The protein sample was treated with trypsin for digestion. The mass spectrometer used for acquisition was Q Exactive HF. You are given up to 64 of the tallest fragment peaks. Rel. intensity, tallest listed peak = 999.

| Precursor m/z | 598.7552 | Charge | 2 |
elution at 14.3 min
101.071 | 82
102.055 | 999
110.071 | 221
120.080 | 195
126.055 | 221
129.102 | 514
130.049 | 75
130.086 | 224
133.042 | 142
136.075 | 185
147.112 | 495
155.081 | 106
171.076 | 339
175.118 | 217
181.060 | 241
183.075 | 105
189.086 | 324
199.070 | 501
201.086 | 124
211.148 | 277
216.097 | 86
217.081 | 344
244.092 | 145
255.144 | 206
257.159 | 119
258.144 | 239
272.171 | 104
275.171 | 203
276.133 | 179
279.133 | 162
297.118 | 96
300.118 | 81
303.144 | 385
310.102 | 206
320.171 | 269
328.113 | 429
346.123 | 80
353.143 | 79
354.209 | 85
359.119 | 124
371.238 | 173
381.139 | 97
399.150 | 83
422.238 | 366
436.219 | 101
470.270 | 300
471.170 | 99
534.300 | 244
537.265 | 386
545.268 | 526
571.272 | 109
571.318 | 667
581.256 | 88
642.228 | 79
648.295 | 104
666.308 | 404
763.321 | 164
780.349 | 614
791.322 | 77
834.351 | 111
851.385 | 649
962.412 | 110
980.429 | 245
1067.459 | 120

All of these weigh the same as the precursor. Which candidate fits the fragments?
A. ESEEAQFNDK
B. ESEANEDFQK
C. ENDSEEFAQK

B fits best. How many b and y ions match? 6 for A, 11 for B and 5 for C.

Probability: 99%
Fragment assignments: 102.055 (a1); 851.385 (y7); 780.349 (y6); 129.102 (y1-H2O); 199.070 (b2-H2O); 147.112 (y1); 328.113 (b3-H2O); 666.308 (y5); 537.265 (y4); 422.238 (y3); 217.081 (b2); 189.086 (a2); 980.429 (y8); 258.144 (y2-NH3); 130.086 (y1-NH3); 275.171 (y2); 120.080 (Imm-F); 276.133 (int FQ); 763.321 (y6-NH3); 244.092 (int NE); 201.086 (int EA); 359.119 (int NED); 1067.459 (y9); 257.159 (y2-H2O); 962.412 (y8-H2O); 183.075 (int EA-H2O); 648.295 (y5-H2O); 216.097 (int NE-CO); 399.150 (b4-H2O); 101.071 (Imm-Q); 346.123 (b3)